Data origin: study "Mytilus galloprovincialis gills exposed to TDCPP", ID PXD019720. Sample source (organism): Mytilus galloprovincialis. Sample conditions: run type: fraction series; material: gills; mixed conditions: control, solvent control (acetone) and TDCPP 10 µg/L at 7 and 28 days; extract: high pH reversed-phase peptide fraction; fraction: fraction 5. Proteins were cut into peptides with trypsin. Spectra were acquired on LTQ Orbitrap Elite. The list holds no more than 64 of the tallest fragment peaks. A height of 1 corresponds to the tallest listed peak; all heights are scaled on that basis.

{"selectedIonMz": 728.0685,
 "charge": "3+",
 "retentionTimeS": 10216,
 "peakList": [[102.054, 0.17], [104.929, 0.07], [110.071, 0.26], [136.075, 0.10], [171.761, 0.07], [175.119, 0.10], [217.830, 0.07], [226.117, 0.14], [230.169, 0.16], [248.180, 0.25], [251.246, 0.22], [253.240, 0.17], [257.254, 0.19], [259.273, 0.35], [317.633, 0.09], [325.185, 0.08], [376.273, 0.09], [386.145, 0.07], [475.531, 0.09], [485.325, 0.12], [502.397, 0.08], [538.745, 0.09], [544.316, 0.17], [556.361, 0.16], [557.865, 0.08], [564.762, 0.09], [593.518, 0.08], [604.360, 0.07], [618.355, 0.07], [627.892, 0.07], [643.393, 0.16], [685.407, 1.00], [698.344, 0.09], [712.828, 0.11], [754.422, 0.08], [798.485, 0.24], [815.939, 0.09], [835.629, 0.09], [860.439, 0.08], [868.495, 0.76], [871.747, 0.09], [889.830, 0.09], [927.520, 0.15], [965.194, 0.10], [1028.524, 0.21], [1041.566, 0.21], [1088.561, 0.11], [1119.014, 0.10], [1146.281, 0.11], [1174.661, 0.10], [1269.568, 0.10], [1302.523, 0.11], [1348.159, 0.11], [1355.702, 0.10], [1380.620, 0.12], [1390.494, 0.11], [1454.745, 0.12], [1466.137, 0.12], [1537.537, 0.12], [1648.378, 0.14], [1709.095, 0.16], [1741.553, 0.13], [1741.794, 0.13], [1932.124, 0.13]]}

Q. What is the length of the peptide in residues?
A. It contains 18 residues.

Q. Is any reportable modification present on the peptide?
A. Yes. Modification(s): a TMT 6/10/11-plex tag on the N-terminus and carbamidomethylation on C10.

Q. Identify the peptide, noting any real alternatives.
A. [+229.1629]-LAAAELENLC[+57.0215]PQVINAAR
Estimated confidence: very high

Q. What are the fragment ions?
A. 102.05 imm. E, 175.12 y1, 230.17 tag ion, 325.19 internal PQV, 386.15 internal C[+57.0215]PQ, 485.33 b3, 544.32 y5, 556.36 b4, 643.39 y6, 685.41 b5, 754.42 y7-NH3, 798.49 b6, 868.50 y8, 927.52 b7, 1028.52 y9, 1041.57 b8

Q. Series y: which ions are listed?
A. y1, y5, y6, y8 and y9.

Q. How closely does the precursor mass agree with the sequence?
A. The theoretical value, m/z 728.0666, yields a relative error of +2.7 ppm.